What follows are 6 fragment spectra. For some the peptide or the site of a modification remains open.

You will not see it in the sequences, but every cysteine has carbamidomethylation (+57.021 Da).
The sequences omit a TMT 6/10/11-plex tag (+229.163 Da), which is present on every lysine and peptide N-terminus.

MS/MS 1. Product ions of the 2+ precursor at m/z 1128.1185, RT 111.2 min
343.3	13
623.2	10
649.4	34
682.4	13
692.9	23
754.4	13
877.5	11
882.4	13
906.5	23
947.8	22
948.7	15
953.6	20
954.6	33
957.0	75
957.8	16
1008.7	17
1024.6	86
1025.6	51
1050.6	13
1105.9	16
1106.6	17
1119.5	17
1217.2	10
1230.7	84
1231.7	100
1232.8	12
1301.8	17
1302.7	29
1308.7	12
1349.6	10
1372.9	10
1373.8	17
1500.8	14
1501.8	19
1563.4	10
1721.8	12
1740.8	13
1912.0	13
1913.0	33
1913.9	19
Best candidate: LPGQEGAAAPGEAGAVCLK via the M+1 peak
Assignment confidence: good, 90%
PTMs: only the fixed ones
Theoretical neutral mass: 2253.2193 Da
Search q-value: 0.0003
Taxon: Homo sapiens
Order not fixed by the main ion series: P2-E5, G6-A7, P10-V16, C17-K19
Assigned peaks: {"b1": 343.3, "y3": 649.4, "b5": 754.4, "b7": 882.4, "y7 or y18-H2O++": 947.8, "b8": 953.6, "y18++": 957.0, "b9": 1024.6, "b9 isotope": 1025.6, "y10": 1230.7, "y11": 1301.8, "y12": 1372.9, "y14": 1500.8, "y18": 1912.0}

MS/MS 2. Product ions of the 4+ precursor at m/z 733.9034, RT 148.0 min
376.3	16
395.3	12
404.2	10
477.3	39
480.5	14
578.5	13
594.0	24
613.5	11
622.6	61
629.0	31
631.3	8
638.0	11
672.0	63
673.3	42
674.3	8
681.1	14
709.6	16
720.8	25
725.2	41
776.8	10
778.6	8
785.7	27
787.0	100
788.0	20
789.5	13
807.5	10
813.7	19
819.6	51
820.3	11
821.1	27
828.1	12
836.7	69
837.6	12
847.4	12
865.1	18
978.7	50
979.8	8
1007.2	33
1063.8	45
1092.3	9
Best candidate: LVSDDLDSSLANLVGNLGIGN[Deamidated]GTTK
Assignment confidence: good, 85%
PTMs: deamidation on N21
Theoretical neutral mass: 2931.5806 Da
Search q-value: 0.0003
Taxon: Homo sapiens
Order not fixed by the main ion series: L1-L10, A11-L13, N16-L17, N21-G22
Assigned peaks: {"y1": 376.3, "y2": 477.3, "y3": 578.5, "y11++": 631.3, "b10++": 638.0, "y12++": 681.1, "b13++": 787.0, "y6-H2O": 789.5, "y6": 807.5, "y15-H2O++": 821.1, "b14++": 836.7, "b15++": 865.1, "b17++": 978.7, "b18++": 1007.2, "b19++": 1063.8, "b20++": 1092.3}

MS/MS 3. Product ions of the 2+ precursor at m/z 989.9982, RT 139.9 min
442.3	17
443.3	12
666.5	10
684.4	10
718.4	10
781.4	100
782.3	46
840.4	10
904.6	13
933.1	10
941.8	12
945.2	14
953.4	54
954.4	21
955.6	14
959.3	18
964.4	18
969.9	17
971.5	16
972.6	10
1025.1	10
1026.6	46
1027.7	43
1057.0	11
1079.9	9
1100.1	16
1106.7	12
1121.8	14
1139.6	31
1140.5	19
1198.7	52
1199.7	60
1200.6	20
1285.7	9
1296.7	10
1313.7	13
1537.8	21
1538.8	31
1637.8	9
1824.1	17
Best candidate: LYCN[Deamidated]GDGEWLVPIGR
Assignment confidence: good, 90%
PTMs: deamidation on N4
Theoretical neutral mass: 1977.9821 Da
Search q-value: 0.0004
Taxon: Homo sapiens
Order not fixed by the main ion series: L1-C3, G5-D6, G7-E8, W9-V11, P12-R15
Assigned peaks: {"y4": 442.3, "b3": 666.5, "b4": 781.4, "b4 isotope": 782.3, "y7": 840.4, "b6": 953.4, "b6 isotope": 954.4, "y9": 1026.6, "b8": 1139.6, "b8 isotope": 1140.5, "y11": 1198.7, "y12-NH3": 1296.7, "y12": 1313.7, "b11": 1537.8}

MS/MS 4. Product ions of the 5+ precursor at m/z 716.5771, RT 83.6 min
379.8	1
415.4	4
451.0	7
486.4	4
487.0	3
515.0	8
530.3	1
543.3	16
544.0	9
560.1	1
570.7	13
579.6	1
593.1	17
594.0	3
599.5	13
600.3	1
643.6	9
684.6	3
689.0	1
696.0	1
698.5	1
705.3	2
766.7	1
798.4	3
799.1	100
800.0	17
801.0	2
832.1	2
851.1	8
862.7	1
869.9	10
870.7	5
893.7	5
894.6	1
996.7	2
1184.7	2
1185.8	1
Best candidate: TSIVQAAAGGVPGGGSNN[Deamidated]GKTPVCHQCHK via the M+1 peak
Assignment confidence: tentative, 45%
Alternative assignments: TSIVQAAAGGVPGGGSN[Deamidated]NGKTPVCHQCHK via the M+1 peak - speculative, 10%
Assigned peaks for the leading candidate: {"b6++": 415.4, "b7++": 451.0, "b8++": 486.4, "b9++": 515.0, "b10++": 543.3, "b11++": 593.1, "y7++": 599.5, "y18+++": 799.1, "y19+++": 832.1, "y20+++": 851.1, "y21+++": 869.9, "y22+++": 893.7}

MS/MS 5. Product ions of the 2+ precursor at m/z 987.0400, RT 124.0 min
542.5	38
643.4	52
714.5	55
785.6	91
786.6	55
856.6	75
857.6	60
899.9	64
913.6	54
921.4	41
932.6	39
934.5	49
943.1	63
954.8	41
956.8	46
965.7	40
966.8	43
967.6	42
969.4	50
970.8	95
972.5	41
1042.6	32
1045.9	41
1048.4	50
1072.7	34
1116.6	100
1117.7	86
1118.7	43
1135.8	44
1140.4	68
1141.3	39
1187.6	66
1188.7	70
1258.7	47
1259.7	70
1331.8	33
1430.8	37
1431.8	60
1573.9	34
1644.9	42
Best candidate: VAAATAAAGAGPAMAVWTR via the M+1 peak
Assignment confidence: fair, 80%
Assigned peaks: {"b4": 542.5, "b5": 643.4, "b6": 714.5, "b7": 785.6, "b7 isotope": 786.6, "b8": 856.6, "b9": 913.6, "y11": 1116.6, "y11 isotope": 1117.7, "y12": 1187.6, "y13": 1258.7, "y15": 1430.8}

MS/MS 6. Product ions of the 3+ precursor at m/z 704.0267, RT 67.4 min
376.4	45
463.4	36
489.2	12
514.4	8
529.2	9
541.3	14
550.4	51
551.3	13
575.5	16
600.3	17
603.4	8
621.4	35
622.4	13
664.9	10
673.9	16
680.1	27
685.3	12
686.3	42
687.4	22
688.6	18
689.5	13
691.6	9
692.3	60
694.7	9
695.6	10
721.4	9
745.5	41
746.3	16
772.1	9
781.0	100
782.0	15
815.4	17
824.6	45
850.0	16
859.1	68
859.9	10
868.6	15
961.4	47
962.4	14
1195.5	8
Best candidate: TN[Deamidated]GDSQQPSSSGLASSK
Assignment confidence: fair, 75%
Alternative assignments: TNGDSQ[Deamidated]QPSSSGLASSK - speculative, 10%
Taxon: Homo sapiens
Assigned peaks for the leading candidate: {"y1": 376.4, "y2": 463.4, "y3": 550.4, "y3 isotope": 551.3, "y10++": 575.5, "b4-H2O": 600.3, "y4-H2O": 603.4, "y4": 621.4, "y4 isotope": 622.4, "b13++": 745.5, "b14-H2O++": 772.1, "b14++": 781.0, "b6-H2O or b15-H2O++": 815.4, "b15++": 824.6, "b16-H2O++": 859.1, "b7": 961.4, "b7 isotope": 962.4}

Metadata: Species sampled: Homo sapiens. On-bead tryptic digestion of proximity-labeled proteins, TMT 11-plex labeling, high-pH reversed-phase fractionation into eight fractions; nanoLC C18 50 cm, Orbitrap Fusion with multinotch SPS-MS3 quantitation. The proteins underwent trypsin digestion. Setup: Orbitrap Fusion, CID. Expect fragment mass errors of up to 0.5 m/z.